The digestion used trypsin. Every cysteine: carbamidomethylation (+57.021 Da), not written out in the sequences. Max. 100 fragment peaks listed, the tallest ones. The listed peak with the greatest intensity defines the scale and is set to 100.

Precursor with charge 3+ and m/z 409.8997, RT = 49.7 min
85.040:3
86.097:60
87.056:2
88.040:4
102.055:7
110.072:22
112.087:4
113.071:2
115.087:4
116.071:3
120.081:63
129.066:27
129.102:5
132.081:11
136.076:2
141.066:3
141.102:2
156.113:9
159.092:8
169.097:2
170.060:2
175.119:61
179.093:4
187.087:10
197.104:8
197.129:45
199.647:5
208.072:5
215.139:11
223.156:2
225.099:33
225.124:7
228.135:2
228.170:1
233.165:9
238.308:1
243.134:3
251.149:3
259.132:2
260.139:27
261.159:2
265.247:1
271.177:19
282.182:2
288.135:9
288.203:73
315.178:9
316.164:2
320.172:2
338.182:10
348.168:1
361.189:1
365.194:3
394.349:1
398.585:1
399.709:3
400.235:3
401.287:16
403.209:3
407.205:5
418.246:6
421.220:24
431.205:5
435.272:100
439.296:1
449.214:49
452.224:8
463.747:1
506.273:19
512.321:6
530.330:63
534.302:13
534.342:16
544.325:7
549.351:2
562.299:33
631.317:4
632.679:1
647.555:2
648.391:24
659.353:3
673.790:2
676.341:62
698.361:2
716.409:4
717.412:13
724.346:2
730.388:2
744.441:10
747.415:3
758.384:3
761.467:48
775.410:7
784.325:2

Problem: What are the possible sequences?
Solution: ELSHLNVFLR
Match confidence: 99%

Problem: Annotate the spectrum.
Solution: 86.097 -> Imm-L/I, 87.056 -> Imm-N, 102.055 -> a1, 110.072 -> Imm-H, 112.087 -> Imm-R-17, 120.081 -> Imm-F, 175.119 -> y1, 197.104 -> internal-SH-28, 215.139 -> a2, 223.156 -> internal-HL-28, 225.099 -> internal-SH, 225.124 -> b2-18, 228.135 -> internal-LN, 233.165 -> internal-FL-28, 243.134 -> b2, 251.149 -> internal-HL, 261.159 -> internal-FL, 271.177 -> y2-17, 288.203 -> y2, 320.172 -> internal-LSH-18, 338.182 -> internal-LSH, 361.189 -> internal-NVF, 365.194 -> internal-HLN, 418.246 -> y3-17, 435.272 -> y3, 449.214 -> b4-18, 452.224 -> internal-SHLN, 534.342 -> y4, 562.299 -> b5-18, 676.341 -> b6-18, 744.441 -> y6-17, 761.467 -> y6, 775.410 -> b7-18